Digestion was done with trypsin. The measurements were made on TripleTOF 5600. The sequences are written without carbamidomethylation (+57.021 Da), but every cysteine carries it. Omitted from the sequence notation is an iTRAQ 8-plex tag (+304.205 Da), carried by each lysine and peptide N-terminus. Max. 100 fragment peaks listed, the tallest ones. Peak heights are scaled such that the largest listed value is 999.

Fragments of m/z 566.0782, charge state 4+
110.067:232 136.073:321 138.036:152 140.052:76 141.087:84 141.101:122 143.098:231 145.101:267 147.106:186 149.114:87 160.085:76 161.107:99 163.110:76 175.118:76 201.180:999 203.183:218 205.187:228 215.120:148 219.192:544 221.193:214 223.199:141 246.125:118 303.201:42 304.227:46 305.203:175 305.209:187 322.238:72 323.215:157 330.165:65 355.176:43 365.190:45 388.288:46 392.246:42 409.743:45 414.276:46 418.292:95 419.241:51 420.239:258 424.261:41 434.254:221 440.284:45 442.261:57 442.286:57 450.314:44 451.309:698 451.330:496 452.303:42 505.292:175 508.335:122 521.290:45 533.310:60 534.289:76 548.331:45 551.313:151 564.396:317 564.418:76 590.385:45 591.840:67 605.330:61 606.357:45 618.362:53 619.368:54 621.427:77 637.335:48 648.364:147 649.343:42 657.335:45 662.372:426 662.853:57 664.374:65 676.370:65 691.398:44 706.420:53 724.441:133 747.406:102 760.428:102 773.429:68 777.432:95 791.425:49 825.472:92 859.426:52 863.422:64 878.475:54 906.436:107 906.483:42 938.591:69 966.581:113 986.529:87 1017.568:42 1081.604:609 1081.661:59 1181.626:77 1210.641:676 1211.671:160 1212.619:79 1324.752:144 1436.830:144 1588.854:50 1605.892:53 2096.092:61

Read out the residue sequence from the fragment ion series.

The precursor is at m/z 566.0782, its charge is 4+, and its neutral mass is 2260.284 Da.

y ions read from the C-terminal end; the starting point is water plus a proton (19.018):
y2 564.396: +545.378 = a gap that fits K(+304.21) + L/I (order open)
y3 724.441: +160.045 = C(+57.02)
y4 825.472: +101.031 = T
Last y ion to MH+: 1435.82 = an open gap

b series, N-terminal end first, starting from the mass of a proton (1.007):
b1 420.239: +419.232 = D with the terminal +304.21
b2 534.289: +114.050 = N
b3 966.581: +432.292 = K(+304.21)
b4 1081.604: +115.023 = D
b5 1210.641: +129.037 = E

Across the two ladders, b 1210.641 to the complement of y 825.472: 226.19 = a mass that would fit L/I + L/I

What the steps support is DNKDE[gap 226.19]TC[gap 545.378]; they leave the rest open.

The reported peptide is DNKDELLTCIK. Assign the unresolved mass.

The gap of 226.19 is LL, calculated 226.168.
The gap of 545.378 is IK[iTRAQ8plex], calculated 545.384.
Peptide mass: 2260.286 Da (calculated).

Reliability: high, 99%
Annotated peaks:
mz,ion
392.246,a1
420.239,b1
534.289,b2
564.396,y2
648.364,y8(2+)
662.372,b6(2+)
706.420,y3-18
724.441,y3
760.428,b8-18(2+)
825.472,y4
938.591,a3
966.581,b3
1081.604,b4
1210.641,b5
1436.830,b7